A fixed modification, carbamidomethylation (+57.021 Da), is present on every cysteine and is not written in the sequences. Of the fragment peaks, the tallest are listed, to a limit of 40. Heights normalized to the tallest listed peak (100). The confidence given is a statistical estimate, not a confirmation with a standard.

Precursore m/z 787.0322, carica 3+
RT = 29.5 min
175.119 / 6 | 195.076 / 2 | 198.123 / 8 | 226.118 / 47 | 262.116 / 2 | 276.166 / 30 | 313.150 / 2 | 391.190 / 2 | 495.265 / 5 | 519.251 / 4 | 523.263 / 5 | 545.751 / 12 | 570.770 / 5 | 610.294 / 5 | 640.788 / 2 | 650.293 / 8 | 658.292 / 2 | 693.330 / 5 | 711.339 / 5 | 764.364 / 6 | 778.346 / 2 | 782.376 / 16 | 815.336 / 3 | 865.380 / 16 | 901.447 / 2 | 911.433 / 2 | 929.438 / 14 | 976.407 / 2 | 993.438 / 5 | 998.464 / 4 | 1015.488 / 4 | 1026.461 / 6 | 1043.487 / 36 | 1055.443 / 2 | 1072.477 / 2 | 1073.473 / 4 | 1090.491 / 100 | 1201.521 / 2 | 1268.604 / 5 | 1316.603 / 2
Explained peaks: y1 at 175.119, internal PQ-CO at 198.123, internal PQ at 226.118, internal FN at 262.116, y2 at 276.166, internal PQS at 313.150, y3 at 391.190, a5 at 495.265, y4 at 519.251, b5 at 523.263, y9^2 at 545.751, b11^2 at 570.770, b6 at 610.294, y5 at 650.293, b7-H2O at 693.330, b7 at 711.339, b8-H2O at 764.364, y6 at 778.346, b8 at 782.376, y7 at 865.380, a9 at 901.447, b9-H2O at 911.433, b9 at 929.438, y8-NH3 at 976.407, y8 at 993.438, a10 at 1015.488, b10-NH3 at 1026.461, b10 at 1043.487, y9-H2O at 1072.477, y9-NH3 at 1073.473, y9 at 1090.491, y10-NH3 at 1201.521, b12 at 1268.604
First choice: ASLNHSTAFNPQPQSQMQDTR at M+1
Certainty: 0.90
Alternative assignments: none
Modified residues: none | Explained intensity: 96% | Taxon: Homo sapiens

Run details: The material is from Homo sapiens. Experimental condition: clinical group: rheumatoid arthritis; material: CD4+ T cells; treatment: tocilizumab; time: 4 months; method: LC-MS/MS Q Exactive. Digestion protease: trypsin. For these spectra the fragmentation method was HCD.